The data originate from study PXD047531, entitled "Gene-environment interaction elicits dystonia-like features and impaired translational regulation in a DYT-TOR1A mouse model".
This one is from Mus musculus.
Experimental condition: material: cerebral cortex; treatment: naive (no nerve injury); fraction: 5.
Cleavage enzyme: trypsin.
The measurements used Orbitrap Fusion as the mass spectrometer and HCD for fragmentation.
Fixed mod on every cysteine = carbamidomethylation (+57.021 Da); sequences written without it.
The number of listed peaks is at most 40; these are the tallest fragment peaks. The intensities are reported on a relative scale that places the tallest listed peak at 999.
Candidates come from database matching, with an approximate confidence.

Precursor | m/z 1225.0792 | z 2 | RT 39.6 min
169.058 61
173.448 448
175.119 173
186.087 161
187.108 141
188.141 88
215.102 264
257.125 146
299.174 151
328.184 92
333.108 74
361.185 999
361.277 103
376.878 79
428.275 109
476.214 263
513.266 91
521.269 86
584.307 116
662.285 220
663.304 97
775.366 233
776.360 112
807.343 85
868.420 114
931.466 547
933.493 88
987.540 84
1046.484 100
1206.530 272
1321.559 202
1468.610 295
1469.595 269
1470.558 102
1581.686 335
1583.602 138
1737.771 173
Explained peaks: 175.119 -> y(1); 186.087 -> int(GQ); 187.108 -> a(2); 215.102 -> b(2); 257.125 -> int(GQA); 299.174 -> int(LGQ); 328.184 -> b(3); 361.185 -> y(3); 476.214 -> y(4); 513.266 -> b(5); 584.307 -> b(6); 662.285 -> y(5); 775.366 -> y(6); 931.466 -> y(8); 1046.484 -> y(9); 1206.530 -> y(10); 1321.559 -> y(11); 1468.610 -> y(12); 1581.686 -> y(13); 1737.771 -> y(15)
Top candidate: DVLGQAQGVLFDCDGVLWN[Deamidated]GER 99%
Error: +2.4 ppm
Bond coverage: 16 of 21
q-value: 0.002
Protein's organism: Mus musculus
Neutral mass: 2448.144 Da